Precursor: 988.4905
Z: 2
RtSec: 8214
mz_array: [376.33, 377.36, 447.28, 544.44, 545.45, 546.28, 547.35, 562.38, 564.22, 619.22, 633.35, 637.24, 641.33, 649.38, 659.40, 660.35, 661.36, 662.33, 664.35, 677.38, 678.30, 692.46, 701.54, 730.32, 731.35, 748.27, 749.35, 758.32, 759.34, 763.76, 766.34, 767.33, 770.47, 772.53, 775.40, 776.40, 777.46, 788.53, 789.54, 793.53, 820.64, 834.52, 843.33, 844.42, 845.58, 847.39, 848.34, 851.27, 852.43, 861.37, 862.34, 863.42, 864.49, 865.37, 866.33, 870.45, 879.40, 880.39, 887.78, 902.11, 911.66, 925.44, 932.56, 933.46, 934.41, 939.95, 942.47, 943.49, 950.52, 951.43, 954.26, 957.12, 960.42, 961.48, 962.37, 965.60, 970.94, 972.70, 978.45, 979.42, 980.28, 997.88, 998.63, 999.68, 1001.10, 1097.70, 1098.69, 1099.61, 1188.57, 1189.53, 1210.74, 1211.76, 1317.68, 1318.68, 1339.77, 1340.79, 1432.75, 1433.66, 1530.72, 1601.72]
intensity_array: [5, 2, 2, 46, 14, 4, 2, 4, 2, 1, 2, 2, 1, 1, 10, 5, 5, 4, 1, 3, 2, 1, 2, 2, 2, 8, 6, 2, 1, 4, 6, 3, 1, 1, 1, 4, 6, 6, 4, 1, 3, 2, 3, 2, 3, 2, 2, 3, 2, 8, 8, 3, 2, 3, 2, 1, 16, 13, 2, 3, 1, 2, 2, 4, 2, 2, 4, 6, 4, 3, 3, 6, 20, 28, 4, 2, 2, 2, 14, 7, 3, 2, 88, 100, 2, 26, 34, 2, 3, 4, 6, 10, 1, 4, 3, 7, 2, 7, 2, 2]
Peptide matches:
1. SDDDGFEIVPIEDPAK(tmt) [very strong]
Mods: a TMT 6/10/11-plex tag on K16 | Molecular formula: C84[13C]4H135N18[15N]O32 | Monoisotopic mass: 1974.9625 Da | Precursor error: +2.0 ppm | Share of listed intensity explained: 49% | Protein match: pre-rRNA 2'-O-ribose RNA methyltransferase FTSJ3 (FTSJ3, Q8IY81) | Position in protein: 644-659 | Organism: Homo sapiens
Matched peaks: 376.33 = y1, 447.28 = y2, 544.44 = y3, 659.40 = y4, 788.53 = y5, 998.63 = y7, 1097.70 = y8, 1210.74 = y9, 1339.77 = y10, 637.24 = b6, 766.34 = b7, 879.40 = b8, 978.45 = b9, 1188.57 = b11, 1317.68 = b12, 1432.75 = b13, 748.27 = b7-H2O, 861.37 = b8-H2O, 960.42 = b9-H2O, 961.48 = b9-NH3, 377.36 = y1 M+1, 545.45 = y3 M+1, 660.35 = y4 M+1, 767.33 = b7 M+1, 789.54 = y5 M+1, 962.37 = b9-NH3 M+1, 979.42 = b9 M+1

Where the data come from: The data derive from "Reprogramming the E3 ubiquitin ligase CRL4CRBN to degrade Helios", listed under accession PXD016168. Sample organism: Homo sapiens. Recorded for this sample: run type: fraction series; strain: Jurkat; material: cells; health: T-cell acute lymphoblastic leukemia cell line; time: 4 hours; tmt channels: vehicle (DMSO) x3, ALV1 1 µM, ALV2 1 µM; fraction: 23. For digestion, trypsin was used. Acquisition: CID on Orbitrap Fusion Lumos. Fragment m/z values are accurate only to about 0.5.